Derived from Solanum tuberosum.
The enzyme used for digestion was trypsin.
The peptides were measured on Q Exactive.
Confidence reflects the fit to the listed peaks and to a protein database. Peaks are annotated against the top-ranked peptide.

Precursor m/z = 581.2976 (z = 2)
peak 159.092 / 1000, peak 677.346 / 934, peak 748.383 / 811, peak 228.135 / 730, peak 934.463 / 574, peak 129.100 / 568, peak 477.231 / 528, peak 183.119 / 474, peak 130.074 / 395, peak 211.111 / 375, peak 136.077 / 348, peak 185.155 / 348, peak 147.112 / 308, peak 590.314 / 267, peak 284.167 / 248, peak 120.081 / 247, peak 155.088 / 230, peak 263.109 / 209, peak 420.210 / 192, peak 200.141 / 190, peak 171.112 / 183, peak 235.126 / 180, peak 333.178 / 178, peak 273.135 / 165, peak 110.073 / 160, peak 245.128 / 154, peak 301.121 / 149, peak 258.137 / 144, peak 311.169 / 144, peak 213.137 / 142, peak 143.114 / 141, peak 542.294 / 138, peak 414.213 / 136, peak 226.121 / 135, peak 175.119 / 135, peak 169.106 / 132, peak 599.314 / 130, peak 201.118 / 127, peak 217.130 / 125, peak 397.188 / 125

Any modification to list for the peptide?
Negative.

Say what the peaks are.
[(147.112, "y_1"), (159.092, "imm W"), (171.112, "int(LG)"), (200.141, "a_2"), (228.135, "b_2"), (333.178, "y_3"), (397.188, "b_3-NH3"), (414.213, "b_3"), (420.210, "y_4"), (477.231, "y_5"), (590.314, "y_6"), (677.346, "y_7"), (748.383, "y_8"), (934.463, "y_9")]

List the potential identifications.
#1 LNWASLGSGEK (confident)

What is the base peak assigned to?
The peak at m/z 159.092 is imm W: the immonium ion of tryptophan.

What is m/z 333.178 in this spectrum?
That's y_3 at m/z 333.178, in other words the last 3 residues (GEK), charge 1+.

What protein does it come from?
RRM domain-containing protein (KY290_004563, A0ABQ7WBI9), residues 152 to 162; number of other genes with the same peptide: 5.